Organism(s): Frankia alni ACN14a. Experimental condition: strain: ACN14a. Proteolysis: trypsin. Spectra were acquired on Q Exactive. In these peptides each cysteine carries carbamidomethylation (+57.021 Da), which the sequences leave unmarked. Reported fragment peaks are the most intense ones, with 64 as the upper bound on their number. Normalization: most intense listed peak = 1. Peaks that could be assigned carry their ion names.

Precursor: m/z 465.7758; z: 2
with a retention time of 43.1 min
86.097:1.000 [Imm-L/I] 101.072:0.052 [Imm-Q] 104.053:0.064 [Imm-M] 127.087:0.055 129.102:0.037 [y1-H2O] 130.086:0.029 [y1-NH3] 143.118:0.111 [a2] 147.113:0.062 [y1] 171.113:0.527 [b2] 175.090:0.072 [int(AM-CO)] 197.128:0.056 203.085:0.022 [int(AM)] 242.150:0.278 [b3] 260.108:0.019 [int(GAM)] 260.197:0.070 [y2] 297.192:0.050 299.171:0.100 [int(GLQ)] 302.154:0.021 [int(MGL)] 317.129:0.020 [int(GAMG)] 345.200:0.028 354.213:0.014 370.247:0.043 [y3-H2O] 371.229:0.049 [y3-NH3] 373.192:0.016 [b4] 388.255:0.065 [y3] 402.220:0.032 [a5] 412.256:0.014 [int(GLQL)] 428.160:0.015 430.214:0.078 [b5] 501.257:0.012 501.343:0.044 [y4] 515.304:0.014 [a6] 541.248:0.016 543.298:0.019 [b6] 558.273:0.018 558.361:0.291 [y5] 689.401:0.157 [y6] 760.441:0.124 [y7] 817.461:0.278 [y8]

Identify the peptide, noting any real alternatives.
LGAMGLQLK
Confidence: 99%

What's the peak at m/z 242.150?
The signal at m/z 242.150 is annotated b3: the first 3 residues (LGA), charge 1+.

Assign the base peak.
m/z 86.097 is identified as Imm-L/I, representing the immonium ion of leucine or isoleucine.

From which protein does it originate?
DNA-directed RNA polymerase subunit alpha (rpoA, Q0RRP3), residues 301 to 309.